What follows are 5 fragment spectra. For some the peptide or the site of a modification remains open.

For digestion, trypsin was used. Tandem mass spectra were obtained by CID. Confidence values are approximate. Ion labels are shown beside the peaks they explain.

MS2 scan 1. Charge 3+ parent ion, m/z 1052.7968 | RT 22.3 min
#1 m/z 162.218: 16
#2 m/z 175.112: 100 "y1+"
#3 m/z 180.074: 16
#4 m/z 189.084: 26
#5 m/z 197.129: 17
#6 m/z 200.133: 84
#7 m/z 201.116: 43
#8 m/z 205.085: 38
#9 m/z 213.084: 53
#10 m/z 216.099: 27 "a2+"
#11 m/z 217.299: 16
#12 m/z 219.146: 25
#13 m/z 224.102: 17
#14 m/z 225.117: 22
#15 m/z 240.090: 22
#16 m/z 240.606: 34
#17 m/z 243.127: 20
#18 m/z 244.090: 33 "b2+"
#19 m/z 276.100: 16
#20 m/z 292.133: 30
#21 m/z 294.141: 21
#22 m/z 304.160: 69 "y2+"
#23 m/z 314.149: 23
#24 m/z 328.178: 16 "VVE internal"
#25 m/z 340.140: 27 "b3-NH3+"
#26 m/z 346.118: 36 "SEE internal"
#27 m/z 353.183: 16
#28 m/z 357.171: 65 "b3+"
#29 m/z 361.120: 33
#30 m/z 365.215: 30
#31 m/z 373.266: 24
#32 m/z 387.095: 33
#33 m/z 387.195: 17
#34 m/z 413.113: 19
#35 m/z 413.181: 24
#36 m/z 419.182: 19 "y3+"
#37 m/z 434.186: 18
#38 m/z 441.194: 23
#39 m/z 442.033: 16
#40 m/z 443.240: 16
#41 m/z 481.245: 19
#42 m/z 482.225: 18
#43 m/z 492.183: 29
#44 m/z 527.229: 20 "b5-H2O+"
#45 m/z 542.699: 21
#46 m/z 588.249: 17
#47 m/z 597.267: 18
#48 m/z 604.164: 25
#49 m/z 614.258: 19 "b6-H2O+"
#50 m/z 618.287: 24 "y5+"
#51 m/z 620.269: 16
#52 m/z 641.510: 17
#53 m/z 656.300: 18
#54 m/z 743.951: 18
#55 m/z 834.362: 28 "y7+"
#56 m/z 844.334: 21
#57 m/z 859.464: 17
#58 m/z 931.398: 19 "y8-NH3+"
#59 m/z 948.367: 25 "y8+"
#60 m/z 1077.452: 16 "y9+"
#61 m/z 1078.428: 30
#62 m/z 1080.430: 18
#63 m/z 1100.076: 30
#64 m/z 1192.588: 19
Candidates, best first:
- QDLSTSYQELSEELEQVVENSEQADER at M+1 [very low, 30%]
- QDLSTSYQ[Deamidated]ELSEELEQVVENSEQADER [very low, 25%]
- QDLSTSYQELSEELEQ[Deamidated]VVENSEQADER [very low, 20%]
- QDLSTSYQELSEELEQVVEN[Deamidated]SEQADER [very low, 10%]
Neutral mass: 3155.369 Da (M+1 peak)

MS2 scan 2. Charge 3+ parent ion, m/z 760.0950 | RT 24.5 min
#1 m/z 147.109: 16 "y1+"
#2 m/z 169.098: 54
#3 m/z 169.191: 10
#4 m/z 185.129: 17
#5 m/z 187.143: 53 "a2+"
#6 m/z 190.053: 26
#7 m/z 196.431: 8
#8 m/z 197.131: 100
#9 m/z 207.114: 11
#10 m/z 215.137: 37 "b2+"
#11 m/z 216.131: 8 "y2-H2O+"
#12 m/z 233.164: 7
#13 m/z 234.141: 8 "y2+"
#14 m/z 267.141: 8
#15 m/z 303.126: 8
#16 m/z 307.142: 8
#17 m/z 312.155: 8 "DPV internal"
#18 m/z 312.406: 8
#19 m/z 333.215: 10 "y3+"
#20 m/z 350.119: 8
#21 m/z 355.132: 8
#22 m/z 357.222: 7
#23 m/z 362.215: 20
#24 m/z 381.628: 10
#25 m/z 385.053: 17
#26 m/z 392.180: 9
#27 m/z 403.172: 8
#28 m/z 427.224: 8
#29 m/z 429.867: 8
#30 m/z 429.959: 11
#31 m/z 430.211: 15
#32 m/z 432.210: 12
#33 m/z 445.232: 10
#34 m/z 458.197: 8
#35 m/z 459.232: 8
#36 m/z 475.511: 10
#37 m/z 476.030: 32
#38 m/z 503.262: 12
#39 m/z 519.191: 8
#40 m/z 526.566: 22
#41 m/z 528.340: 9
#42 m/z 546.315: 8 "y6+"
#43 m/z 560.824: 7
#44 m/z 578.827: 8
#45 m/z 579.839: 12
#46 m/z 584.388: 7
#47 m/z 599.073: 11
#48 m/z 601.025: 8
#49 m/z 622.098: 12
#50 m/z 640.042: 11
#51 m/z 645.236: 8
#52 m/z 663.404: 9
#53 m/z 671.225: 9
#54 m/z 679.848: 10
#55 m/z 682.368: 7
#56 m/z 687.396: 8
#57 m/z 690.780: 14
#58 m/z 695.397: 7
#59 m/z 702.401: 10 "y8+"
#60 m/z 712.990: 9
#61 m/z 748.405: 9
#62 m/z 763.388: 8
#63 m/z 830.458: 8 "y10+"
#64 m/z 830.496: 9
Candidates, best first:
- TLFDPVSFAKDLLAGGVAAAVSK at M+1 [high, 90%]
Modifications: none; Chemical formula: C105H169N25O31; Intensity explained: 19%; Neutral mass: 2277.263 Da (M+1 peak); Order not shown by the fragments: T1-L2, F3-L13, A14-G15, G16-V17

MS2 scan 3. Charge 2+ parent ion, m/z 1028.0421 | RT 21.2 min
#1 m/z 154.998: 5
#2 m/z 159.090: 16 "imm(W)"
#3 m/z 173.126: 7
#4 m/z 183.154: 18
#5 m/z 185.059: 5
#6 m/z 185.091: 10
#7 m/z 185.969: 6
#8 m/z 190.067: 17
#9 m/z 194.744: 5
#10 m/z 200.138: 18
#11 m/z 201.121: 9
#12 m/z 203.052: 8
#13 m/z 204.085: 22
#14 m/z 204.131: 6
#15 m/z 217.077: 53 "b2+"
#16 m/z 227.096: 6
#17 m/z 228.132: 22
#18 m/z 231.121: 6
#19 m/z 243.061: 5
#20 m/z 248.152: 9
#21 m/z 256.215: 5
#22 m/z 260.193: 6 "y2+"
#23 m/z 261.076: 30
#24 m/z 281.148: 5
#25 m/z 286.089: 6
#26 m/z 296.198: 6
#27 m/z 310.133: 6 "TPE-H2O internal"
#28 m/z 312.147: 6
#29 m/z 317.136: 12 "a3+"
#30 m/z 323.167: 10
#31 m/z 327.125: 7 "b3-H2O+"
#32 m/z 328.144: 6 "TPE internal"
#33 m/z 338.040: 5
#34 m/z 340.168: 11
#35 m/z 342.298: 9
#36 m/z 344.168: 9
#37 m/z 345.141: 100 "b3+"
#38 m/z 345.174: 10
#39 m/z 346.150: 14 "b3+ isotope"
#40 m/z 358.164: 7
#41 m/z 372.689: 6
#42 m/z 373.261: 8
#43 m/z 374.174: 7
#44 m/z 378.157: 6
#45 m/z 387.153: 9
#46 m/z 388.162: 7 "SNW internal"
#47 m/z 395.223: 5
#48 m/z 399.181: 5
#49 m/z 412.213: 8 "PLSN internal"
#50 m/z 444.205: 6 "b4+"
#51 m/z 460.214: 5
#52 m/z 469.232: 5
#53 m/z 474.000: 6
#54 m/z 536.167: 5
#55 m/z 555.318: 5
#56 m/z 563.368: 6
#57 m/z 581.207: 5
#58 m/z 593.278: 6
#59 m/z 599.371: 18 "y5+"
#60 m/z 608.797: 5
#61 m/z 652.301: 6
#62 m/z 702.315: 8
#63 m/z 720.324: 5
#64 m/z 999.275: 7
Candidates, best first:
- SEQVPLSNWAELTPELLK at M+1 [moderate, 65%]
Neutral mass: 2054.070 Da (M+1 peak)

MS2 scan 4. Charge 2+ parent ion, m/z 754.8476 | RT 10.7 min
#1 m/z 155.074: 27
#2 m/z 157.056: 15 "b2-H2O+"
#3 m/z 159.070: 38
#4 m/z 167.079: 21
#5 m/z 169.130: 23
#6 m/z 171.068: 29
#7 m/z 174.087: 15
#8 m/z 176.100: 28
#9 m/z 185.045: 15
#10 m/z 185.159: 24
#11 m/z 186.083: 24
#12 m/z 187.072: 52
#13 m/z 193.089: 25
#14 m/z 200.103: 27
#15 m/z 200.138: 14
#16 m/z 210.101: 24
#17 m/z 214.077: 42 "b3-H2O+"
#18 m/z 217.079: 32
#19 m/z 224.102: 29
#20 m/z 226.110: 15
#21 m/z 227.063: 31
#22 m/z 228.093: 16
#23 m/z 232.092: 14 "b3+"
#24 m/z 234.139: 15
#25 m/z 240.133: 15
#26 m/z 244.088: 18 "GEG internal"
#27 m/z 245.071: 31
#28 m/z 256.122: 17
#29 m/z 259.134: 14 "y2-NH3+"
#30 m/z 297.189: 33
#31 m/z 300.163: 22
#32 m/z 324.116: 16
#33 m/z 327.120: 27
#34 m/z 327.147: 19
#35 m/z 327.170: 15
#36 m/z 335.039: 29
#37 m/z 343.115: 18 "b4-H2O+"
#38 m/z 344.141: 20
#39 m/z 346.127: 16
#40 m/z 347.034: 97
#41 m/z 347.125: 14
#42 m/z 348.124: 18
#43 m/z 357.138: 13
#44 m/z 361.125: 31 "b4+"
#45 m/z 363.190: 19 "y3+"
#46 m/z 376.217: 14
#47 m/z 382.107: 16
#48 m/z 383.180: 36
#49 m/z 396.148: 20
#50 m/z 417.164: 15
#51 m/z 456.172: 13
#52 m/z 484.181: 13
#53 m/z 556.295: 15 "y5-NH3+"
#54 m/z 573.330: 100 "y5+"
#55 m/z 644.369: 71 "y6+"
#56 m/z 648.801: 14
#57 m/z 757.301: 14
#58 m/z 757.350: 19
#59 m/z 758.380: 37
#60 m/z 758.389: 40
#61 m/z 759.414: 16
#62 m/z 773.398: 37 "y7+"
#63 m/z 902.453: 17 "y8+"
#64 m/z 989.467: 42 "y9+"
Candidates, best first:
- SSGEGTSEEAPLSTR at M+1 [very high, 99%]
Modifications: none; Chemical formula: C59H98N18O28; Intensity explained: 28%; Neutral mass: 1507.681 Da (M+1 peak); Order not shown by the fragments: S1-G3, G5-T6, P11-L12, S13-R15

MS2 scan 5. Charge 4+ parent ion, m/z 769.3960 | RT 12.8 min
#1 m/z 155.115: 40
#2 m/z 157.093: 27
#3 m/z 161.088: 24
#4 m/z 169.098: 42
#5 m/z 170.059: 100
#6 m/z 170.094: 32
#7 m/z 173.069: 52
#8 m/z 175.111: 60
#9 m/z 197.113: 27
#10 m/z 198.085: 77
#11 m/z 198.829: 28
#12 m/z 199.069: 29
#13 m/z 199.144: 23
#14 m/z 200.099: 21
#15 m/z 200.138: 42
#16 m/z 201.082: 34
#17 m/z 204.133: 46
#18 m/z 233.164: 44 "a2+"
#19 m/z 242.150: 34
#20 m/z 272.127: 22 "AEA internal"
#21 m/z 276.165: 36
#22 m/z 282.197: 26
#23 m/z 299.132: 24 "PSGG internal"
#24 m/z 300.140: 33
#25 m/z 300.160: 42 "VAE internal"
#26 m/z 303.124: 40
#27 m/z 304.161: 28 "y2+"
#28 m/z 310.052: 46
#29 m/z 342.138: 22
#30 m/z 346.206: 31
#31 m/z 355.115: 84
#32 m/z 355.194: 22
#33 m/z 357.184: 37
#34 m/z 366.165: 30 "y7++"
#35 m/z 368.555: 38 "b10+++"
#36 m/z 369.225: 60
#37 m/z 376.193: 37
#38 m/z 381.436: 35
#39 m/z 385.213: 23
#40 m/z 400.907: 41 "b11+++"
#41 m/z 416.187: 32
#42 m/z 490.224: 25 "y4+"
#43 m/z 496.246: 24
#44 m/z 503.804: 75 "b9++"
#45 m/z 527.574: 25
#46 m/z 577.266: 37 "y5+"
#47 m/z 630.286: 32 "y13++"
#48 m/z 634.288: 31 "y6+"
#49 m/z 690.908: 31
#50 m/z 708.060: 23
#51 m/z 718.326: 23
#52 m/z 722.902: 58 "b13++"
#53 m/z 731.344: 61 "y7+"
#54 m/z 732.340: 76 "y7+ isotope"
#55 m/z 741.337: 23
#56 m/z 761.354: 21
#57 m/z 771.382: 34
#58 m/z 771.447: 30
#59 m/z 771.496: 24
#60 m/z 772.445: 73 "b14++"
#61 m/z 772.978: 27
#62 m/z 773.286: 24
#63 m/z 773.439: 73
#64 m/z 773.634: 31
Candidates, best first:
- FIPRPRPAAPPPM[Oxidation]VAEAPSGGTEPGSEGER at M+1 [high, 85%]
Modifications: oxidation on M13; Chemical formula: C133H209N39O43S; Intensity explained: 30%; Neutral mass: 3073.555 Da (M+1 peak); Order not shown by the fragments: F1-A9, P12-M13, A15-A17, P18-E23, E27-G28, E29-R30